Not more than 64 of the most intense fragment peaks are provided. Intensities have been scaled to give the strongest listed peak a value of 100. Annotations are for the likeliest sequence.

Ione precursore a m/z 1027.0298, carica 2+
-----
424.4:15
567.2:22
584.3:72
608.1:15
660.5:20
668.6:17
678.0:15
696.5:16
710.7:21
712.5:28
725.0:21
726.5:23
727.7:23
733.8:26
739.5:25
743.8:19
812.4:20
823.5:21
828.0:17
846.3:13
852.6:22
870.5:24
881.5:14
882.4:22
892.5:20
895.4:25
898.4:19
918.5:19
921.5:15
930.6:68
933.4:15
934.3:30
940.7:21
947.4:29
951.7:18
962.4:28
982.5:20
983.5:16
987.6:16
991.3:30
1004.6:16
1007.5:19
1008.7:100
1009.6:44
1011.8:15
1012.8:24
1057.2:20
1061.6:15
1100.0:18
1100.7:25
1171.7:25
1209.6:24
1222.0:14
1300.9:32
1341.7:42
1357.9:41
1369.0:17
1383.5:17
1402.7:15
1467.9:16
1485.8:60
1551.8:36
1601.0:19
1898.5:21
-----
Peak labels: y5 = 584.3 | b6 = 696.5 | y6 = 712.5 | b8 = 882.4 | y17(2+) = 921.5 | y8 = 930.6 | b10-NH3 = 1007.5 | y10 = 1100.7 | y11 = 1171.7 | y12 = 1300.9 | b13 = 1341.7 | y13 = 1357.9 | y14 = 1485.8
Peptide call: (+57.02)-GPQLDQGEAAVAFKPTPNR, probability 0.55

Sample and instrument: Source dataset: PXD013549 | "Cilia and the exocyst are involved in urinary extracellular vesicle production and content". The biological source of the sample is Canis lupus familiaris. The sample: strain: MDCK; material: extracellular vesicles from conditioned medium; medium: MEM with 5% exosome-depleted FBS; extract: ultracentrifugation pellet, tryptic digest. The peptides come from proteins digested with trypsin. For these measurements the instrument was LTQ Orbitrap Elite. Low-resolution MS/MS; allow 0.5 m/z on fragment masses.